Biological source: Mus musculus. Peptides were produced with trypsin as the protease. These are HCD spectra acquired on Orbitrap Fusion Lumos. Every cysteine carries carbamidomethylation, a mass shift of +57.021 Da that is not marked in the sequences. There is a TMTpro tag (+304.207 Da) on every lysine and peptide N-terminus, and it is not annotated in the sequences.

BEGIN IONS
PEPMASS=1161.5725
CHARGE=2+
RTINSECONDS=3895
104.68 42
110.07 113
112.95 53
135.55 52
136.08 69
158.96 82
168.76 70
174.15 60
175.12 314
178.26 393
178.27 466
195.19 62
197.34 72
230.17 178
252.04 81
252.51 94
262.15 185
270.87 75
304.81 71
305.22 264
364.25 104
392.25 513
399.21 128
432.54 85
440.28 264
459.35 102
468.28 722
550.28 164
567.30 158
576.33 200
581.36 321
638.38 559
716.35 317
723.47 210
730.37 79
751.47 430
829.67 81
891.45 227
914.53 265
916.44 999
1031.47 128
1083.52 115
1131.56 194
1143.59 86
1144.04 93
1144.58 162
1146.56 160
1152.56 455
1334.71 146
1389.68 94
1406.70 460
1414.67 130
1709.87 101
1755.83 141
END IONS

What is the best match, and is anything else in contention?
1) SPSWEPFRDWYPAHSR 0.99

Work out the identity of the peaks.
H immonium 110.07
Y immonium 136.08
y(1)+ 175.12
y(2)+ 262.15
whole tag 305.22
a(1)+ 364.25
b(1)+ 392.25
y(3)+ 399.21
y(5)-NH3+ 550.28
y(5)+ 567.30
b(3)+ 576.33
y(11)++ 716.35
y(6)+ 730.37
b(5)+ 891.45
y(7)+ 916.44
y(8)+ 1031.47
prec-H2O++ 1152.56
b(9)-NH3+ 1389.68
b(9)+ 1406.70
y(11)-NH3+ 1414.67
b(11)+ 1755.83